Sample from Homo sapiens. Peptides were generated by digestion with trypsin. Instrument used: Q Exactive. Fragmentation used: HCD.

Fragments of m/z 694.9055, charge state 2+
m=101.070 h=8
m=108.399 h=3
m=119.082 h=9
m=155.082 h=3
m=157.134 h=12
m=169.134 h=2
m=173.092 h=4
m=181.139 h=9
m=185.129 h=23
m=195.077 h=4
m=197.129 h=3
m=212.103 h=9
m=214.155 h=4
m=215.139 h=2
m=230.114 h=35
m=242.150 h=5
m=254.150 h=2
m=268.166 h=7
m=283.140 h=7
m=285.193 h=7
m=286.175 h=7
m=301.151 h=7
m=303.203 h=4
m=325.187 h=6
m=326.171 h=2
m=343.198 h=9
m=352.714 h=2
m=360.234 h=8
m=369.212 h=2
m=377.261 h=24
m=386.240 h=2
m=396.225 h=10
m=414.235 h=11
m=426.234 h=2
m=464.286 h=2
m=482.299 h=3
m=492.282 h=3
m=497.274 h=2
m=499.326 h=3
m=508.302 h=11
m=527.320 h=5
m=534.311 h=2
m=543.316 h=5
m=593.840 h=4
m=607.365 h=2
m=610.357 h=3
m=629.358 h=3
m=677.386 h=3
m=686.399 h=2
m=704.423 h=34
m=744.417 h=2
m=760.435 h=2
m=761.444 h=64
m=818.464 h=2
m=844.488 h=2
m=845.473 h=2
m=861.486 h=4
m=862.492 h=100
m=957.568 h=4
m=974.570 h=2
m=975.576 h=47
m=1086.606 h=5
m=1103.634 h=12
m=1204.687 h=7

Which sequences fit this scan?
1) LATQLTGPVMPVR[+6.0201]	high

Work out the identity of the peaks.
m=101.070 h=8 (imm(Q))
m=108.399 h=3 (?)
m=119.082 h=9 (?)
m=155.082 h=3 (int. GP)
m=157.134 h=12 (a2+)
m=169.134 h=2 (int. PV-CO)
m=173.092 h=4 (int. AT)
m=181.139 h=9 (y1+)
m=185.129 h=23 (b2+)
m=195.077 h=4 (?)
m=197.129 h=3 (int. PV)
m=212.103 h=9 (int. TQ-H2O)
m=214.155 h=4 (int. QL-CO)
m=215.139 h=2 (int. LT)
m=230.114 h=35 (int. TQ)
m=242.150 h=5 (int. QL)
m=254.150 h=2 (int. GPV)
m=268.166 h=7 (b3-H2O+)
m=283.140 h=7 (int. ATQ-H2O)
m=285.193 h=7 (?)
m=286.175 h=7 (b3+)
m=301.151 h=7 (int. ATQ)
m=303.203 h=4 (?)
m=325.187 h=6 (int. TQL-H2O)
m=326.171 h=2 (?)
m=343.198 h=9 (int. TQL)
m=352.714 h=2 (y6++)
m=360.234 h=8 (y3-NH3+)
m=369.212 h=2 (int. LTGP)
m=377.261 h=24 (y3+)
m=386.240 h=2 (a4+)
m=396.225 h=10 (b4-H2O+)
m=414.235 h=11 (b4+)
m=426.234 h=2 (?)
m=464.286 h=2 (?)
m=482.299 h=3 (?)
m=492.282 h=3 (?)
m=497.274 h=2 (?)
m=499.326 h=3 (a5+)
m=508.302 h=11 (y4+)
m=527.320 h=5 (b5+)
m=534.311 h=2 (?)
m=543.316 h=5 (y10-H2O++)
m=593.840 h=4 (y11-H2O++)
m=607.365 h=2 (y5+)
m=610.357 h=3 (b6-H2O+)
m=629.358 h=3 (y12-H2O++)
m=677.386 h=3 (?)
m=686.399 h=2 (precursor-NH3++)
m=704.423 h=34 (y6+)
m=744.417 h=2 (y7-NH3+)
m=760.435 h=2 (?)
m=761.444 h=64 (y7+)
m=818.464 h=2 (?)
m=844.488 h=2 (y8-H2O+)
m=845.473 h=2 (y8-NH3+)
m=861.486 h=4 (?)
m=862.492 h=100 (y8+)
m=957.568 h=4 (y9-H2O+)
m=974.570 h=2 (?)
m=975.576 h=47 (y9+)
m=1086.606 h=5 (y10-NH3+)
m=1103.634 h=12 (y10+)
m=1204.687 h=7 (y11+)

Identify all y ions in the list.
y1, y3, y4, y5, y6, y7, y8, y9, y10 and y11.

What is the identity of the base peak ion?
That peak, m/z 862.492, is y8+: the last 8 residues (TGPVMPVR), charge 1+.